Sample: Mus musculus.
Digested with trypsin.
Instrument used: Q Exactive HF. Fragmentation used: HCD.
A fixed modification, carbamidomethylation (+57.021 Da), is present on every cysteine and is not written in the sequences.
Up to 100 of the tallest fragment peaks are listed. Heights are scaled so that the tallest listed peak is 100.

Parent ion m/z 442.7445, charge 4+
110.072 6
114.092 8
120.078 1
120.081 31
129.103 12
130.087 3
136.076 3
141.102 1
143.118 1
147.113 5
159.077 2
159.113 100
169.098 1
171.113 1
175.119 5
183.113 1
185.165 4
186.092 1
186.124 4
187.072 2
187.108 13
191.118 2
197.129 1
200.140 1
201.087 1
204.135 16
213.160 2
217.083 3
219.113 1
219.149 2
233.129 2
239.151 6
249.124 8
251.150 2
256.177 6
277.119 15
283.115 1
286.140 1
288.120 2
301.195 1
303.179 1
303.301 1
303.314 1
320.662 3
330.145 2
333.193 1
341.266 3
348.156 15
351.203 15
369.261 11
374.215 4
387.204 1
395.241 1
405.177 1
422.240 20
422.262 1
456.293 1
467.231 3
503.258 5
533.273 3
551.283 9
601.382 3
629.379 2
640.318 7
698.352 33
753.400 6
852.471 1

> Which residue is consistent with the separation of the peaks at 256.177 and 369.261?
The step is 113.084; leucine or isoleucine (L/I) has residue mass 113.084 and matches it.

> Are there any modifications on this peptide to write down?
Modifications to report: none.

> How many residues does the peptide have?
It contains 15 residues.

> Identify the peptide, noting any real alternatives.
VRLPYTDAVLHEAQR
Certainty: confident
Not ruled out: -

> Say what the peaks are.
110.072 -> imm H, 120.078 -> b2-NH3++, 136.076 -> imm Y, 175.119 -> y1+, 239.151 -> b2-NH3+, 256.177 -> b2+, 303.179 -> y2+, 320.662 -> y5++, 341.266 -> a3+, 369.261 -> b3+, 374.215 -> y3+, 503.258 -> y4+, 601.382 -> a5+, 629.379 -> b5+, 640.318 -> y5+, 753.400 -> y6+, 852.471 -> y7+

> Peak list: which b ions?
b2, b3 and b5.